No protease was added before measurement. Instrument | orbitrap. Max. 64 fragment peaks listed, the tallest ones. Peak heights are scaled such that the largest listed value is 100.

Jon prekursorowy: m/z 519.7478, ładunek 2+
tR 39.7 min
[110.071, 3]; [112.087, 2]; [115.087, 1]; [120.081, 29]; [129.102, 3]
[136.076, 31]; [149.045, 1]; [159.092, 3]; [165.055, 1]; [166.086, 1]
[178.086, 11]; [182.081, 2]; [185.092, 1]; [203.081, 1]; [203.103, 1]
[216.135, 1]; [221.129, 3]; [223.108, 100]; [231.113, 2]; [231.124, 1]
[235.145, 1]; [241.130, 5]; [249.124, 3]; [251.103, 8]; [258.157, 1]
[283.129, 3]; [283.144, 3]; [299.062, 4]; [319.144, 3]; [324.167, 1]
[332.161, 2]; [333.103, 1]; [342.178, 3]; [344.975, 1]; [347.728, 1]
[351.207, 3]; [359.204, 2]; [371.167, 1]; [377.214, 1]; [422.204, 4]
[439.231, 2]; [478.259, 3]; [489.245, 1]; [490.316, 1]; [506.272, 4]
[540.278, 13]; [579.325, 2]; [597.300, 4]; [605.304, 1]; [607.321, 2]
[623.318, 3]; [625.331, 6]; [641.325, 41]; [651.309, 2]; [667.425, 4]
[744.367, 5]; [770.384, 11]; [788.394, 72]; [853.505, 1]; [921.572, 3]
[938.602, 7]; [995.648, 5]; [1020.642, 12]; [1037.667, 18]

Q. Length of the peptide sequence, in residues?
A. Number of residues: 8.

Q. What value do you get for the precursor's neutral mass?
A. 1037.481 Da. Working: subtract the proton mass 1.00728 from the m/z, then multiply by 2.

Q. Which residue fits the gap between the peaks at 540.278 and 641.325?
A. A residue mass of 101.048, that of threonine (T), matches the observed gap of 101.047.

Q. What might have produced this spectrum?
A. SYFTTRTY
Reliability: 99%

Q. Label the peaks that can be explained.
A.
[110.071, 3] unassigned; [112.087, 2] imm. R-NH3; [115.087, 1] unassigned; [120.081, 29] imm. F; [129.102, 3] unassigned
[136.076, 31] imm. Y; [149.045, 1] unassigned; [159.092, 3] unassigned; [165.055, 1] unassigned; [166.086, 1] unassigned
[178.086, 11] unassigned; [182.081, 2] y1; [185.092, 1] TT-H2O internal; [203.081, 1] unassigned; [203.103, 1] TT internal
[216.135, 1] unassigned; [221.129, 3] FT-CO internal; [223.108, 100] a2; [231.113, 2] FT-H2O internal; [231.124, 1] unassigned
[235.145, 1] unassigned; [241.130, 5] unassigned; [249.124, 3] FT internal; [251.103, 8] b2; [258.157, 1] TR internal
[283.129, 3] y2; [283.144, 3] unassigned; [299.062, 4] unassigned; [319.144, 3] unassigned; [324.167, 1] unassigned
[332.161, 2] unassigned; [333.103, 1] unassigned; [342.178, 3] unassigned; [344.975, 1] unassigned; [347.728, 1] unassigned
[351.207, 3] unassigned; [359.204, 2] TTR internal; [371.167, 1] unassigned; [377.214, 1] unassigned; [422.204, 4] y3-NH3
[439.231, 2] y3; [478.259, 3] unassigned; [489.245, 1] unassigned; [490.316, 1] unassigned; [506.272, 4] FTTR internal
[540.278, 13] y4; [579.325, 2] unassigned; [597.300, 4] unassigned; [605.304, 1] unassigned; [607.321, 2] unassigned
[623.318, 3] y5-H2O; [625.331, 6] unassigned; [641.325, 41] y5; [651.309, 2] unassigned; [667.425, 4] unassigned
[744.367, 5] unassigned; [770.384, 11] y6-H2O; [788.394, 72] y6; [853.505, 1] unassigned; [921.572, 3] unassigned
[938.602, 7] unassigned; [995.648, 5] unassigned; [1020.642, 12] unassigned; [1037.667, 18] unassigned

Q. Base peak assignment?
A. The peak at m/z 223.108 is assigned to a2, which represents the first 2 residues (SY), charge 1+, minus CO.

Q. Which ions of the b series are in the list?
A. b2.

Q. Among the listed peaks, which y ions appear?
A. y1, y2, y3, y4, y5 and y6.